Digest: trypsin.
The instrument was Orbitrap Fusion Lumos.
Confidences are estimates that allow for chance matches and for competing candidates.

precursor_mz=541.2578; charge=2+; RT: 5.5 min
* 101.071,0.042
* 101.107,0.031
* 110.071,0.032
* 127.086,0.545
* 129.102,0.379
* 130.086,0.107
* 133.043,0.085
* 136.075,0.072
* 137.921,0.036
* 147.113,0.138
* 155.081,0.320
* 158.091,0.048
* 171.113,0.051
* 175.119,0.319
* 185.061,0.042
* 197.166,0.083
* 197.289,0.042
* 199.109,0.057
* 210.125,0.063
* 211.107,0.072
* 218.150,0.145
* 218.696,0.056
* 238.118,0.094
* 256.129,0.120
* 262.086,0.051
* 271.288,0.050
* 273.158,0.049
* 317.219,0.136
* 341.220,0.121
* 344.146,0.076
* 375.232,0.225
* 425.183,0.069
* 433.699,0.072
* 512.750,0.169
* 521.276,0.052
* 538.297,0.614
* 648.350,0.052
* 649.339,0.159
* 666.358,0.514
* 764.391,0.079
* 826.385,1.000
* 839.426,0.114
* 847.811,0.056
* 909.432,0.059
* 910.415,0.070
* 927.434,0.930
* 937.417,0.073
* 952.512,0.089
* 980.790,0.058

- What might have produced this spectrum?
  GPTC[Carbamidomethyl]QYSLR, 0.99

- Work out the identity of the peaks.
  175.12: y1+
375.23: y3+
538.30: y4+
666.36: y5+
826.39: y6+
927.43: y7+
512.75: y8++
155.08: b2+
256.13: b3+
158.09: y1-NH3+
521.28: y4-NH3+
648.35: y5-H2O+
910.42: y7-NH3+
238.12: b3-H2O+
127.09: a2+
171.11: int. PT-CO
199.11: int. PT
262.09: int. TC[Carbamidomethyl]
101.07: Imm-Q
133.04: Imm-C(cam)
136.08: Imm-Y

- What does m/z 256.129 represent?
  Ion b3+ is the peak at m/z 256.129: the first 3 residues (GPT), charge 1+.

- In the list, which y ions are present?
  y1, y3, y4, y5, y6, y7 and y8.

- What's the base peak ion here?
  m/z 826.385 is identified as y6+, representing the last 6 residues (CQYSLR), charge 1+.